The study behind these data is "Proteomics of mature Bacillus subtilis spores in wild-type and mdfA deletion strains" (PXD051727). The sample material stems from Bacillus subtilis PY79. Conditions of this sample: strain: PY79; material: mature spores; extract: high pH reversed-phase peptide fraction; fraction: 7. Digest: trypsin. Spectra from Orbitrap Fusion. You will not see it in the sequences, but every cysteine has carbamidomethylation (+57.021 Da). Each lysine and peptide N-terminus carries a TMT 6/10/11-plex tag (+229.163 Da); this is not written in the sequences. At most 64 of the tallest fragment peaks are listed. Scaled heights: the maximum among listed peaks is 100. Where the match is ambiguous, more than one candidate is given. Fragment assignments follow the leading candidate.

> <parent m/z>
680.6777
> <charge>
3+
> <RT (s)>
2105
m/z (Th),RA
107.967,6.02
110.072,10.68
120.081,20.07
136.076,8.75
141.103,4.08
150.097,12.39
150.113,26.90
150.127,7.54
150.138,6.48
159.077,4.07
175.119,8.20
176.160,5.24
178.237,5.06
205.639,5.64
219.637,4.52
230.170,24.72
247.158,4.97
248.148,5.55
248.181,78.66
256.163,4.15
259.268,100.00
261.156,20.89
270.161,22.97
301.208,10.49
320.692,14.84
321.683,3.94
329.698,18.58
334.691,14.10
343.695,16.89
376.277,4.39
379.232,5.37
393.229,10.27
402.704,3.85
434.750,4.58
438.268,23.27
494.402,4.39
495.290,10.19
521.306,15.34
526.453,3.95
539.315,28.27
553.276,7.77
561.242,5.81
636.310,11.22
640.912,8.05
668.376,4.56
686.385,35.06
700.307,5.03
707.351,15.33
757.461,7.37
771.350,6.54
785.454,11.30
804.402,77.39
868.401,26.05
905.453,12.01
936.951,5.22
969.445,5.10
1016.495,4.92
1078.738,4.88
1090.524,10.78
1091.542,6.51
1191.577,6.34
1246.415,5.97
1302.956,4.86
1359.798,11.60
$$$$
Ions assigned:
  175.119 y1 +R
  553.276 y4 +TYN
  700.307 y5 +M(ox)
  771.350 y6 +A
  868.401 y7 +P
  969.445 y8 +T
  301.208 b1 +A
  438.268 b2 +H
  219.637 b2^2+
  539.315 b3 +T
  270.161 b3^2+
  686.385 b4 +F
  343.695 b4^2+
  785.454 b5 +V
  393.229 b5^2+
  636.310 y5-CH4SO
  707.351 y6-CH4SO
  804.402 y7-CH4SO
  905.453 y8-CH4SO
  1090.524 y10-CH4SO
  1191.577 y11-CH4SO
  521.306 b3-H2O
  261.156 b3-H2O^2+
  668.376 b4-H2O
  334.691 b4-H2O^2+
  434.750 b6-H2O^2+
  757.461 a5
  110.072 imm H
  120.081 imm F
  136.076 imm Y
  230.170 intact tag
Ranking:
#1 AHTFVTGQTPAM(ox)TYNR: 0.99
Matched intensity: 55%; Backbone bonds with an ion: 11 of 15; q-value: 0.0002; Protein: Glutathione-independent formaldehyde dehydrogenase (yycR, Q45604); Residues: 342-357; Organism: Bacillus subtilis; Precursor neutral mass: 2039.011 Da; Stretches of unproven order: T6-Q8, T13-N15